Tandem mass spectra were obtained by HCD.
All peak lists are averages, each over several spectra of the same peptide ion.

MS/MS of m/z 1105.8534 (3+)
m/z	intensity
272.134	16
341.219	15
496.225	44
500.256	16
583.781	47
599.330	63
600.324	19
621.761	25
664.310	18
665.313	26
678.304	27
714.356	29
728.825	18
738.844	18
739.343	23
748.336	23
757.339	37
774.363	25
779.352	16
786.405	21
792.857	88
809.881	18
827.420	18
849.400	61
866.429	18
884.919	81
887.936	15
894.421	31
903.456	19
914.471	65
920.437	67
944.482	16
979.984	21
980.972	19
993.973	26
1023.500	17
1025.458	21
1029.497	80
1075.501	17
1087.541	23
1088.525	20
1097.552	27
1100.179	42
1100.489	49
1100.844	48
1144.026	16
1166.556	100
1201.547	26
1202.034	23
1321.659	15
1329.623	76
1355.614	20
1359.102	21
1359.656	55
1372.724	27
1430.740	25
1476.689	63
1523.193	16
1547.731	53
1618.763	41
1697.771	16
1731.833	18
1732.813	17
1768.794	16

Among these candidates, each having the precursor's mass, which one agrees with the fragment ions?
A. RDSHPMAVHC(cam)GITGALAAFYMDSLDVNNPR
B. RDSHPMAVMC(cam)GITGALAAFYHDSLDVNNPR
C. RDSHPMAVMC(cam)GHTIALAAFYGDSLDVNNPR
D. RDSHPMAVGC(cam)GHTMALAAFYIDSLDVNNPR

B.

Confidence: 99%
Identified fragments: [(500.256, "y4"), (599.330, "y5"), (714.356, "y6"), (914.471, "y8"), (1029.497, "y9"), (1166.556, "y10"), (583.781, "y10++"), (1329.623, "y11"), (665.313, "y11++"), (1476.689, "y12"), (738.844, "y12++"), (1547.731, "y13"), (774.363, "y13++"), (1618.763, "y14"), (809.881, "y14++"), (1731.833, "y15"), (866.429, "y15++"), (980.972, "y18++"), (272.134, "b2"), (496.225, "b4"), (894.421, "b8"), (1025.458, "b9"), (621.761, "b11++"), (1355.614, "b12"), (678.304, "b12++"), (728.825, "b13++"), (757.339, "b14++"), (792.857, "b15++"), (1697.771, "b16"), (849.400, "b16++"), (884.919, "b17++"), (920.437, "b18++"), (993.973, "b19++"), (1075.501, "b20++"), (1144.026, "b21++"), (1201.547, "b22++"), (1359.102, "b25++"), (748.336, "b14-H2O++"), (1100.179, "precursor-NH3+++"), (600.324, "y5 iso1"), (739.343, "y12++ iso1"), (1202.034, "b22++ iso1"), (1732.813, "y15 iso1")]